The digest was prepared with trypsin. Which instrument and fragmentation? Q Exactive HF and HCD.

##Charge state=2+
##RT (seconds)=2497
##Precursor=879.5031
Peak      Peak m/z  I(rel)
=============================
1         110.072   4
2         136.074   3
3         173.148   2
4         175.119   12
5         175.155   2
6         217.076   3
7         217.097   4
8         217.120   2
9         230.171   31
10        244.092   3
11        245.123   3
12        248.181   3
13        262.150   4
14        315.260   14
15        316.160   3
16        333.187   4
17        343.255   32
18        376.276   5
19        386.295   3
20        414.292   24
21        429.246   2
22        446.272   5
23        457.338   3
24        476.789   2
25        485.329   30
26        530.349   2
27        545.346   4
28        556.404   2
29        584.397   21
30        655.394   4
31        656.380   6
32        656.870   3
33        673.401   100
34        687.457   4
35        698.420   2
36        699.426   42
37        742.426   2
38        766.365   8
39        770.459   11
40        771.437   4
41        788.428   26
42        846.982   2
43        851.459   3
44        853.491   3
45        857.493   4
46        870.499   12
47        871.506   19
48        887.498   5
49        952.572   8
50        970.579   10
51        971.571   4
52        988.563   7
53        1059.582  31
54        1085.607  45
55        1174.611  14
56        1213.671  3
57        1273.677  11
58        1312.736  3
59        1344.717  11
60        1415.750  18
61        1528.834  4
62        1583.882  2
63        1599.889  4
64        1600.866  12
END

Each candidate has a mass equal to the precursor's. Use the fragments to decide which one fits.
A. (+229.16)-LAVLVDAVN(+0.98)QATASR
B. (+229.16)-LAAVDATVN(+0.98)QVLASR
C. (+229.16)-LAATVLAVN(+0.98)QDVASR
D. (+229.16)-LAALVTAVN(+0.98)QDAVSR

(+229.16)-LAAVDATVN(+0.98)QVLASR, listed as B. Tally of matched b and y ions: 8 for A, 25 for B, 10 for C and 9 for D.

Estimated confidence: 99%
Ions assigned: 175.119 (y1); 262.150 (y2); 333.187 (y3); 446.272 (y4); 545.346 (y5); 673.401 (y6); 788.428 (y7); 887.498 (y8); 1059.582 (y10); 1174.611 (y11); 1273.677 (y12); 1344.717 (y13); 1415.750 (y14); 343.255 (b1); 414.292 (b2); 485.329 (b3); 584.397 (b4); 699.426 (b5); 770.459 (b6); 871.506 (b7); 970.579 (b8); 1085.607 (b9); 1213.671 (b10); 1312.736 (b11); 1583.882 (b14); 245.123 (y2-NH3); 316.160 (y3-NH3); 429.246 (y4-NH3); 655.394 (y6-H2O); 656.380 (y6-NH3); 952.572 (b8-H2O); 315.260 (a1); 386.295 (a2); 457.338 (a3); 556.404 (a4); 870.499 (parent-H2O^2); 244.092 (int N(+0.98)Q); 230.171 (tag ion)